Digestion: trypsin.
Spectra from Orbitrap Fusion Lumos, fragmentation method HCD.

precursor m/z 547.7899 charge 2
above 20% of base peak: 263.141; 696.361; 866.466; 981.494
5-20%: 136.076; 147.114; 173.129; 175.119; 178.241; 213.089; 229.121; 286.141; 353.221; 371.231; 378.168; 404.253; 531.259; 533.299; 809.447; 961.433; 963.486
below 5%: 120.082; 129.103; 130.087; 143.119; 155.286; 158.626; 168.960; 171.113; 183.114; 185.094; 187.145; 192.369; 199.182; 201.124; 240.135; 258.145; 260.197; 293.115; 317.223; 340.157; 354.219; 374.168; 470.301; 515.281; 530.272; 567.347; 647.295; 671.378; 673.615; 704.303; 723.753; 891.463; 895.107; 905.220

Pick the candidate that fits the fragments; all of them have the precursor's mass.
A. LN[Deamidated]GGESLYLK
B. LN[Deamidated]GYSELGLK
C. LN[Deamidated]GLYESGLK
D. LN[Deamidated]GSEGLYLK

Answer: C
Per candidate, the matched b and y ions number 7 for A, 8 for B, 11 for C and 7 for D.

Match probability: 99%
Interpreted peaks: {"981.494": "y9", "696.361": "y6", "866.466": "y8", "404.253": "y4", "533.299": "y5", "286.141": "b3", "963.486": "y9-H2O", "809.447": "y7", "136.076": "Imm-Y", "229.121": "b2", "147.114": "y1", "129.103": "y1-H2O", "201.124": "a2", "317.223": "y3", "258.145": "a3", "171.113": "int GL", "515.281": "y5-H2O", "260.197": "y2", "143.119": "int GL-CO", "293.115": "int YE", "130.087": "y1-NH3"}